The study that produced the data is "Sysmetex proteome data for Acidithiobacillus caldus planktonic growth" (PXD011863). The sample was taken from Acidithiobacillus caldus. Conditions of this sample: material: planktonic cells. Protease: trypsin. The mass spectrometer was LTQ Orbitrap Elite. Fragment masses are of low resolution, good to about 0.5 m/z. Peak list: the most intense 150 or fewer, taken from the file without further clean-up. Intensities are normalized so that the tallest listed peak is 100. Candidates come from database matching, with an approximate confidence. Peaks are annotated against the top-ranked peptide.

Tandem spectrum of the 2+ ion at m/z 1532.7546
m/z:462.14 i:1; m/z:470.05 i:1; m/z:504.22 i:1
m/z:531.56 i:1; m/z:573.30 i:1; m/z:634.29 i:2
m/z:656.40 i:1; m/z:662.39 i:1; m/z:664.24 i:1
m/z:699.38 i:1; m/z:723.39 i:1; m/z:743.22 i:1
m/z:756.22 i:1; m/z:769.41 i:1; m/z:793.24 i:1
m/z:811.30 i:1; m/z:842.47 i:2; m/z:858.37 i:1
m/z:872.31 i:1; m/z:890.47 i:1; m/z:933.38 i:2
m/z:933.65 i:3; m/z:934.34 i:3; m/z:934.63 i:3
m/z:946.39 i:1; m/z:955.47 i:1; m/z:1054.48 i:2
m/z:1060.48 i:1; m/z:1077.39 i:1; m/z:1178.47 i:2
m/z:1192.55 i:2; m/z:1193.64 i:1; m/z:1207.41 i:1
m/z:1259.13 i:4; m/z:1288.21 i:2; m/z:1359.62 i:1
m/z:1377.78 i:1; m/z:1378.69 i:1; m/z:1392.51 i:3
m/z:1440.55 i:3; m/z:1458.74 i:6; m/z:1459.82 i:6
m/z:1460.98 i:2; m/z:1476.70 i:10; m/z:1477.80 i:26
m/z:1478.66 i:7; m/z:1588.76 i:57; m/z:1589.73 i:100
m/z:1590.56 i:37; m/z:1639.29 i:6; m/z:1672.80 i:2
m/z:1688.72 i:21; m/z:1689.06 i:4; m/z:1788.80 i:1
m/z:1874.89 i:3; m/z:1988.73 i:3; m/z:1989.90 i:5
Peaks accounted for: 634.29: y6+, 933.65: y8+ +WL, 1392.51: y13+, 1588.76: y15+ +PV, 1988.73: y19+, 1476.70: b15+, 1458.74: b15-H2O+
Rank 1: SGFLSGPMLSVDSVVPVGEAMAWLVDSADK
Confidence: 90%
Modifications: none
Chemical formula: C136H214N32O44S2
Monoisotopic mass: 3063.4933 Da
Precursor error: +0.4 ppm
Explained intensity: 24%
Bonds covered: 5 of 29
Source protein: Pyruvate dehydrogenase (BAE27_12445, A0A1E7YKI3)
Protein's organism: Acidithiobacillus caldus
Order taken from the database: S1-V11, D12-V15, P16-V17, G18-A22, W23-L24, V25-K30